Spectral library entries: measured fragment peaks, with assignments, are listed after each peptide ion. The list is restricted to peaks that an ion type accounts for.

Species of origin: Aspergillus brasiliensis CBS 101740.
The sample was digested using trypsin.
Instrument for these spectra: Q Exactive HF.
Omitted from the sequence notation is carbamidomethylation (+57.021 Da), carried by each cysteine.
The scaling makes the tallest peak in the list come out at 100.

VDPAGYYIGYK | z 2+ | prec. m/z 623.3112
86.097;85(L/I immonium)  129.102;78(y1-H2O)  136.075;55(Y immonium)
147.112;41(y1)  187.107;57(a2)  215.104;36(b2)
226.117;27(int(PAG))  367.195;58(y3)  516.261;100(y9 2+)
863.424;97(y7)  934.459;77(y8)
Certainty: 99%